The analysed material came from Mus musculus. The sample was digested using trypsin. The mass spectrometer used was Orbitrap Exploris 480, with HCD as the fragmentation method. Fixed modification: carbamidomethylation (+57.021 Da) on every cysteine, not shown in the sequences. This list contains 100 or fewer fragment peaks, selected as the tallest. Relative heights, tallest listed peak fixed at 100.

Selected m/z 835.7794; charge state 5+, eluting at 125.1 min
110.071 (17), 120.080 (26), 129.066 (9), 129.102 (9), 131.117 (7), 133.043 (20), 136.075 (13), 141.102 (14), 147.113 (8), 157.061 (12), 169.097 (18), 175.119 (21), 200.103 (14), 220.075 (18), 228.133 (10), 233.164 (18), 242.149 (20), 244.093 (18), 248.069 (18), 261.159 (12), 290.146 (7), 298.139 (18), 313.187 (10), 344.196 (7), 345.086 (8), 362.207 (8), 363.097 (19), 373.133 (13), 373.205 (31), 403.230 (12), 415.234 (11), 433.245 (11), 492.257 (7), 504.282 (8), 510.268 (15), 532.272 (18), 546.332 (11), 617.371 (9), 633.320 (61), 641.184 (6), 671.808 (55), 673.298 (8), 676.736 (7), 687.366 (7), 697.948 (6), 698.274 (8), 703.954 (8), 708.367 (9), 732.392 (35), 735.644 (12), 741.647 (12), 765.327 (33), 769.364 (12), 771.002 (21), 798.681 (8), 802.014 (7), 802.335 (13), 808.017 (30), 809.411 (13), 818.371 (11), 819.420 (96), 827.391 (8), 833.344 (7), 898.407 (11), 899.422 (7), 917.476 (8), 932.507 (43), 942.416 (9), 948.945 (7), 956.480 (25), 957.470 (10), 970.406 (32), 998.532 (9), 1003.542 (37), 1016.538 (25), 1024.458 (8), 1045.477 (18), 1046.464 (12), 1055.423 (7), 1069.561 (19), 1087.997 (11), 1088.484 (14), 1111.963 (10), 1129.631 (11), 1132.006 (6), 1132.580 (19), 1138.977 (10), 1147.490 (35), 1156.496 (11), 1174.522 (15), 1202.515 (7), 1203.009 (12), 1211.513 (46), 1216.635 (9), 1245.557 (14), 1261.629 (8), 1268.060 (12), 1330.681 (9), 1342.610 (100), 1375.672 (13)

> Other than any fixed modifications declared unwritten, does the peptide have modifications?
No modifications to list.

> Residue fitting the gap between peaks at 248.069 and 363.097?
The spacing of 115.028 matches aspartate (D), whose residue mass is 115.027.

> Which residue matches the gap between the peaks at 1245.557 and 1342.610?
The distance between the peaks is 97.053, which fits the residue mass of proline (P), 97.053.

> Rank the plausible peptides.
CSDYDSDGSHDLIGTFHTTLAQLQAVPAEFECVHPEK
How sure: 99%

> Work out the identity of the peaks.
110.07 → immonium H
120.08 → immonium F
129.10 → y1-H2O
133.04 → a1
136.08 → immonium Y
147.11 → y1
220.08 → a2
248.07 → b2
298.14 → int PAE
313.19 → int LAQ
345.09 → b3-H2O
363.10 → b3
373.21 → y3
492.26 → y4-H2O
510.27 → y4
641.18 → b5
671.81 → y11^2
676.74 → b12^2
703.95 → b19^3
741.65 → b20^3
765.33 → b21^3
769.36 → y6
808.02 → b22^3
898.41 → y7
1045.48 → y8
1055.42 → b19^2
1111.96 → b20^2
1147.49 → b21^2
1156.50 → y9-H2O
1174.52 → y9
1202.52 → b22-H2O^2
1203.01 → b22-NH3^2
1211.51 → b22^2
1245.56 → y10
1268.06 → b23^2
1342.61 → y11
Likely also present: FLTALAQDGVINEEALSVTELDR (3+), giving y1 175.12, b2 261.16, y2 290.15, b3 362.21, y3 403.23, b4 433.25, y4 532.27, b5 546.33, y5 633.32, y6 732.39, y7 819.42, b9 917.48, y8 932.51, y9 1003.54, b10 1016.54, b11 1129.63, y10 1132.58, y11 1261.63, y12 1375.67